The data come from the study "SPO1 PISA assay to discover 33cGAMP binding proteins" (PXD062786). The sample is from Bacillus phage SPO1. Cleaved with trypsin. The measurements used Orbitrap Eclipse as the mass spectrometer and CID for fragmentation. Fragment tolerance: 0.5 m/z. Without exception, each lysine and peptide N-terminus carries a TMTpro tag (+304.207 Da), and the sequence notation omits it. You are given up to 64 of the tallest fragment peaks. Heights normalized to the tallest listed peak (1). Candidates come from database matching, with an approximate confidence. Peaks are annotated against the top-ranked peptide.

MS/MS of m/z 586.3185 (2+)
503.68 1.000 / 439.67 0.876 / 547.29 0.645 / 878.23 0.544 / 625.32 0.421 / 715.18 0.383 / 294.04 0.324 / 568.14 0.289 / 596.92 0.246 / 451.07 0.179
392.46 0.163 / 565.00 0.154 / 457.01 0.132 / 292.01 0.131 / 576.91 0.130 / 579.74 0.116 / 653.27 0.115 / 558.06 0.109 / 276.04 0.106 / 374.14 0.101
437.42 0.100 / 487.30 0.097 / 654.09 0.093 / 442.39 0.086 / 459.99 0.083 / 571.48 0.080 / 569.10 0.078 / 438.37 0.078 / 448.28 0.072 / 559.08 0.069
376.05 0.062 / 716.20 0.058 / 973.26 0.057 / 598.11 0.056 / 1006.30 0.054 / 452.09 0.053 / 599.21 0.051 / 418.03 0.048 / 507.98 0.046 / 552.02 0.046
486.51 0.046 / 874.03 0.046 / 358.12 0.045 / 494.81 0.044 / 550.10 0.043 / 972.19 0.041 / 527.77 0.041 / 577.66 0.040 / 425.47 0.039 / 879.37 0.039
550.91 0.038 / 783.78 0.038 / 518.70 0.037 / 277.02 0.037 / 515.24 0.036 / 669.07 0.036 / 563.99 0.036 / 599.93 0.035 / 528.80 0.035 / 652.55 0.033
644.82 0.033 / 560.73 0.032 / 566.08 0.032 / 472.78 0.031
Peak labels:
y_2 +QF 294.04
y_3 +Y 457.01
y_5 +PA 625.32
b_1 +L 418.03
b_2 +E 547.29
b_4 +PA 715.18
b_5 +Y 878.23
b_6 +Q 1006.30
y_2-H2O 276.04
b_4 iso1 716.20
b_5 iso1 879.37
Matches:
#1 LEPAYQF (firm)
Modifications: only the fixed ones; Chemical formula: C50[13C]7H83N9[15N]2O15; Calculated monoisotopic mass: 1170.6246 Da; Matched intensity: 33%; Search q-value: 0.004; Neutral mass: 1170.622 Da